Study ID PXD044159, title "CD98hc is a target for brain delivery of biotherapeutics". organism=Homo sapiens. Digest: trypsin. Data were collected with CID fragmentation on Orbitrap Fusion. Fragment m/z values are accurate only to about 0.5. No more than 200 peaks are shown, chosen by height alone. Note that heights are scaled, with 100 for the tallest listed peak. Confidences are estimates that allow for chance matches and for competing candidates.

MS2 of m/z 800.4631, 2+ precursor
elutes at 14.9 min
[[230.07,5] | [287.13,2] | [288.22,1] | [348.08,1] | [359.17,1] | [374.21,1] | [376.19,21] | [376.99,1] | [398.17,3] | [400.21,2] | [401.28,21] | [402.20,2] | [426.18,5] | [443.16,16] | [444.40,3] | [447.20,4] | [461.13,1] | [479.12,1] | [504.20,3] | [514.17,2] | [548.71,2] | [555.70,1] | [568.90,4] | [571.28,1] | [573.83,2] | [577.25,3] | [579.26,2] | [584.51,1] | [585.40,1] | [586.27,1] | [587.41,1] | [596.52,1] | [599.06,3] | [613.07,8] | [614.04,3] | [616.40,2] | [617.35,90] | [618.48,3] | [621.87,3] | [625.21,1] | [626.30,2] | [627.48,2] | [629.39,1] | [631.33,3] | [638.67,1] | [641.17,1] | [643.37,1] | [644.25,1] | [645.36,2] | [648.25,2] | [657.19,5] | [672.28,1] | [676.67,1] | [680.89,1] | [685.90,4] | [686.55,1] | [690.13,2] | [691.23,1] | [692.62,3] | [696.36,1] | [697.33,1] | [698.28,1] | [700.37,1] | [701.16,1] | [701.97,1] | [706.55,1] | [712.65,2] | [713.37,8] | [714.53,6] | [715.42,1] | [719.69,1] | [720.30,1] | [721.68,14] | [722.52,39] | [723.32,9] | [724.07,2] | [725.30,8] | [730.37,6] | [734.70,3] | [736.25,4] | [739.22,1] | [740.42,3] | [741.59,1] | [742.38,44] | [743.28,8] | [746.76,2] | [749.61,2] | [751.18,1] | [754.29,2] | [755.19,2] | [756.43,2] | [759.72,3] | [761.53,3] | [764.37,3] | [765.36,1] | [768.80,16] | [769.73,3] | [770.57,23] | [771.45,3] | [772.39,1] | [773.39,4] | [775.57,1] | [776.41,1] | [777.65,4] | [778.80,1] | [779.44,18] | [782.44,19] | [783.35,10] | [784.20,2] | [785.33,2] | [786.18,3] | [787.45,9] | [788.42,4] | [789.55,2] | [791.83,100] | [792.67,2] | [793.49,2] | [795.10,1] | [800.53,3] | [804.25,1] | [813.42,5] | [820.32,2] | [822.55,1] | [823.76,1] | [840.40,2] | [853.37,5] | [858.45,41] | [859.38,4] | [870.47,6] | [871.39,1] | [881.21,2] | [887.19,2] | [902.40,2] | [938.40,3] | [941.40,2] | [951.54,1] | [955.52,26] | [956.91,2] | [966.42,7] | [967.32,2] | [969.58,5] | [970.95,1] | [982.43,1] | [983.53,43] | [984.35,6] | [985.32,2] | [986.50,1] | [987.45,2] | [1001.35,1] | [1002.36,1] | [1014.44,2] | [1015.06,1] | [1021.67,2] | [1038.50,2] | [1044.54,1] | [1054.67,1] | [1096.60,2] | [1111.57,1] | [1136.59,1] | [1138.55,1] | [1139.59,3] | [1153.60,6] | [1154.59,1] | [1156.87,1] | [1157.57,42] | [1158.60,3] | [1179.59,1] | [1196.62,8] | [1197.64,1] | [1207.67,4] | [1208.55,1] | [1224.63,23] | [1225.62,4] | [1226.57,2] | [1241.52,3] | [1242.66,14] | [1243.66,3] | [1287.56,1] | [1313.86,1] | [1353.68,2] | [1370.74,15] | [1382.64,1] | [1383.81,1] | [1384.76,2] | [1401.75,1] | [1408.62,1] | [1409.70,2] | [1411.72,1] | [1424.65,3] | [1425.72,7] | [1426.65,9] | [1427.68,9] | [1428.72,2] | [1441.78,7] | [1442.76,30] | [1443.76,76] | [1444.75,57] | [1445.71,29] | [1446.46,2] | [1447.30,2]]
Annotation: 376.19 is y1 +K[TMT6plex]; 858.45 is y5; 987.45 is y6 +E; 287.13 is b1 +[TMT6plex]-G; 401.28 is b2 +N; 742.38 is b5 +IVE; 1096.60 is b8 +EQP; 1224.63 is b9 +Q; 969.58 is y6-18; 725.30 is b5-17; 853.37 is b6-18; 1207.67 is b9-17; 1196.62 is a9; 791.83 is parent-18(2+); 376.99 is y1 M+1; 402.20 is b2 M+1; 743.28 is b5 M+1; 859.38 is y5 M+1; 1208.55 is b9-17 M+1; 1225.62 is b9 M+1
Candidate: [TMT6plex]-GNIVEEQPQK[TMT6plex]
Confidence in the match: about even, 40%
Other candidates: [TMT6plex]-GNIVEQEPQK[TMT6plex] (less likely, 10%)
These differ by one swap of neighbours.